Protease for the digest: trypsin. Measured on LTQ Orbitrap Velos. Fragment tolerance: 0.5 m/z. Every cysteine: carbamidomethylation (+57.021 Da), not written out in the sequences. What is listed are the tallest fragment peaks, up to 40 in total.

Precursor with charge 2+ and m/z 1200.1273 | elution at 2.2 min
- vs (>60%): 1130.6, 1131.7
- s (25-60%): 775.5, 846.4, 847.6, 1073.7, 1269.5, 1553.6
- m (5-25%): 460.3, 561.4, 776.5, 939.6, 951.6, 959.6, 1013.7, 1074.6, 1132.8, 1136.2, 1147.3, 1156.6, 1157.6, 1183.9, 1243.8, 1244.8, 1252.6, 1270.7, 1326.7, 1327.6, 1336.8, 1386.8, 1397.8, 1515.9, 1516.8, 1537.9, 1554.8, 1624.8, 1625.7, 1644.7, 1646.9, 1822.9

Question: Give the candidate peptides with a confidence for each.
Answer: ANEVDLLEEE(+14.02)LGNLATLTDVVK
Confidence: probable, 85%
Also possible: ANEVDLLEE(+14.02)ELGNLATLTDVVK, outside chance, 5%
Localization is not certain.

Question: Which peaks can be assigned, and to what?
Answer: y_11 at 1130.6, y_11 M+1 at 1131.7, y_7 at 775.5, y_10 at 1073.7, y_8 at 846.4, b_14 at 1553.6, b_11 at 1269.5, y_8 M+1 at 847.6, b_15 at 1624.8, b_11 M+1 at 1270.7, b_14 M+1 at 1554.8, y_7 M+1 at 776.5, b_15 M+1 at 1625.7, y_5 at 561.4, b_12 at 1326.7, y_15 at 1644.7, b_10 at 1156.6, b_9 at 1013.7, b_11-NH3 at 1252.6, b_12 M+1 at 1327.6, y_12 at 1243.8, y_4 at 460.3, y_9 at 959.6, b_10 M+1 at 1157.6, y_13 at 1386.8, y_10 M+1 at 1074.6, y_14 at 1515.9